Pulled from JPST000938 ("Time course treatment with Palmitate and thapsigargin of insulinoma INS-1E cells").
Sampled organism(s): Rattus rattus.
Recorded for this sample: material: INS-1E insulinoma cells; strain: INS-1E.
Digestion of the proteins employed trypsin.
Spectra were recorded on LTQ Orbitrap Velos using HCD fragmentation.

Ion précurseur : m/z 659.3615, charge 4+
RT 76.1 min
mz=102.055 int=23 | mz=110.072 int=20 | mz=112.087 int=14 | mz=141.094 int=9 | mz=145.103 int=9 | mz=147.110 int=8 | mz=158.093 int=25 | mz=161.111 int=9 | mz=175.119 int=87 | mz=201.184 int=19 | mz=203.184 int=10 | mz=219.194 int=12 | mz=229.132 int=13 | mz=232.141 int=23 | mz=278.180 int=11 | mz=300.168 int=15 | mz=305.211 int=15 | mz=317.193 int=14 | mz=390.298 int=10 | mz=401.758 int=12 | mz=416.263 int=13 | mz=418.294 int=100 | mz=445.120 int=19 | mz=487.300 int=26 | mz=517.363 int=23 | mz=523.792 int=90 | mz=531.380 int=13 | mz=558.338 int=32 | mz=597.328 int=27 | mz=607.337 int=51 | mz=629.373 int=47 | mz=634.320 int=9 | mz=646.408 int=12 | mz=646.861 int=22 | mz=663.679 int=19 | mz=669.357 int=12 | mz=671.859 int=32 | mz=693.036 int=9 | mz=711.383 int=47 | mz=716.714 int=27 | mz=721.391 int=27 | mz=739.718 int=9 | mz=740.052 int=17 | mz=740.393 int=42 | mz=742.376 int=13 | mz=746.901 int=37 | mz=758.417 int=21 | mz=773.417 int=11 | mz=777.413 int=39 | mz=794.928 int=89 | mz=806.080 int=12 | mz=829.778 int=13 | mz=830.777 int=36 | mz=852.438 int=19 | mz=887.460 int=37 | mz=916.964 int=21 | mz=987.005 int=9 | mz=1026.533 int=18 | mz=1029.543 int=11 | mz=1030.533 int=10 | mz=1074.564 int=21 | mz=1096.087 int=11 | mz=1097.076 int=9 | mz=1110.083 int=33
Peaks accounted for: 175.119 [y1] | 317.193 [y3] | 416.263 [y4] | 487.300 [y5] | 558.338 [y6] | 629.373 [y7] | 758.417 [y8] | 887.460 [y9] | 607.337 [y12++] | 671.859 [y13++] | 721.391 [y14++] | 794.928 [y15++] | 852.438 [y16++] | 916.964 [y17++] | 663.679 [y18+++] | 739.718 [y20+++] | 418.294 [b1] | 517.363 [b2] | 646.408 [b3] | 401.758 [b4++] | 523.792 [b6++] | 597.328 [b7++] | 646.861 [b8++] | 711.383 [b9++] | 746.901 [b10++] | 669.357 [b14+++] | 693.036 [b15+++] | 1074.564 [b16++] | 716.714 [b16+++] | 1110.083 [b17++] | 740.393 [b17+++] | 773.417 [b18+++] | 158.093 [y1-NH3] | 229.132 [y2-NH3] | 300.168 [y3-NH3] | 1026.533 [y10-NH3] | 1029.543 [b6-NH3] | 1030.533 [b15-NH3++] | 390.298 [a1] | 102.055 [imm E] | 112.087 [imm R-NH3] | 305.211 [whole tag] | 740.052 [y20+++ iso1]
Suggested sequence: (itraq8)-LVEREDFVEAVREEAAAVAAR - high
Mods: an iTRAQ 8-plex tag on the N-terminus | Molecular formula: C107[13C]7H188N33[15N]O37 | Precursor mass error: +3.4 ppm | Matched intensity: 80% | Backbone bonds with an ion: 18 of 20 | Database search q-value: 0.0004 | Order not fixed by the main ion series: V11-R12